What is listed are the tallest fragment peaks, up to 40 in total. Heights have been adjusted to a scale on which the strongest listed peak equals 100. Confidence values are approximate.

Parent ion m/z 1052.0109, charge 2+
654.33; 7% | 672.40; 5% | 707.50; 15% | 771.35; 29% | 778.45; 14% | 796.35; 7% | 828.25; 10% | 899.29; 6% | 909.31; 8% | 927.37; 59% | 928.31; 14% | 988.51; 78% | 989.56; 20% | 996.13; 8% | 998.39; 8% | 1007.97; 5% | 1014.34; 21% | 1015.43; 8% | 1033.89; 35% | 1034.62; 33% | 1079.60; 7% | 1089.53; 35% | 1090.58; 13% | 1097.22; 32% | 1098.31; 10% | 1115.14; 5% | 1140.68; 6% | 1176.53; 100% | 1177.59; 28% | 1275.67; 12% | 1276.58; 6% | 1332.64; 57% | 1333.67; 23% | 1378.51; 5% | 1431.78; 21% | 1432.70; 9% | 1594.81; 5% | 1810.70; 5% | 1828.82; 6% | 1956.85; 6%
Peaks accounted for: 654.33 [b5-18] | 672.40 [b5] | 707.50 [y14-18^2+ or y6] | 771.35 [b6] | 778.45 [y7] | 828.25 [b7] | 899.29 [a8] | 909.31 [b8-18] | 927.37 [b8] | 928.31 [b8 isotope] | 988.51 [y9] | 989.56 [y9 isotope] | 1014.34 [b9] | 1015.43 [b9 isotope] | 1089.53 [y10] | 1090.58 [y10 isotope] | 1176.53 [y11] | 1177.59 [y11 isotope] | 1275.67 [y12] | 1276.58 [y12 isotope] | 1332.64 [y13] | 1333.67 [y13 isotope] | 1431.78 [y14] | 1432.70 [y14 isotope] | 1594.81 [y15] | 1810.70 [b17-18] | 1828.82 [b17] | 1956.85 [b18]
Possible identities:
* MDVYYVGVSTPIASDMVQK (99%)
PTMs: none | Molecular formula: C93H147N21O30S2 | Intensity explained: 80% | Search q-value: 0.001 | Measured neutral mass: 2102.007 Da | Order not shown by the fragments: M1-Y4, P11-I12, A13-V17

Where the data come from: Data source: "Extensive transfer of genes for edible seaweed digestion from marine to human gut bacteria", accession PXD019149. Species sampled: Bacteroides thetaiotaomicron. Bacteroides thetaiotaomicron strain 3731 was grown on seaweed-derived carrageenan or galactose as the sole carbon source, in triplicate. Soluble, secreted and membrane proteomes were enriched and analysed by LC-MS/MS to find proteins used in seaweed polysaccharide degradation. Recorded for this sample: strain: 3731. The protein sample was treated with trypsin for digestion. MS/MS acquired on LTQ Orbitrap Classic. Fragment m/z values are accurate only to about 0.5.